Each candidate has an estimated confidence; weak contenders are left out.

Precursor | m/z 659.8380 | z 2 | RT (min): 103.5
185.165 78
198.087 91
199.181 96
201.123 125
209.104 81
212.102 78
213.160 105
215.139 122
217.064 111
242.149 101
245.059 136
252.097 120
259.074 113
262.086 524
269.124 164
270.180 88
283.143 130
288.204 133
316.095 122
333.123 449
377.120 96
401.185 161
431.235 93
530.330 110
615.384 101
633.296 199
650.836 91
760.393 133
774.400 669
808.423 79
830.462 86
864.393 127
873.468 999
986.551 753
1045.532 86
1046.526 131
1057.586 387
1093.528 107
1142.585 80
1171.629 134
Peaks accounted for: 288.204 -> y2 +IR; 530.330 -> y4 +EI; 774.400 -> y6 +DE; 873.468 -> y7 +V; 986.551 -> y8 +L; 1057.586 -> y9 +A; 1171.629 -> y10 +N; 262.086 -> b2 +M(+15.99)N; 333.123 -> b3 +A; 198.087 -> b2-64; 245.059 -> b2-17; 269.124 -> b3-64; 316.095 -> b3-17; 650.836 -> precursor-18^2+; 185.165 -> int LV-28; 213.160 -> int LV
Possible peptides:
1. M(+15.99)NALVDEEIIR - confident, 99%
Modified residues: oxidation on M1 | Formula: C55H95N15O20S | Precursor error: +1.2 ppm | Share of listed intensity explained: 65% | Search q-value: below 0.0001 | Organism: Chlorobaculum tepidum | Order taken from the database: D6-E7, E8-I9, I10-R11

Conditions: The sample was prepared from Chlorobaculum tepidum TLS. Sample details: material: whole cell lysate; time: 40 hours post incubation. Peptides were produced with trypsin as the protease. Fragmentation method: HCD.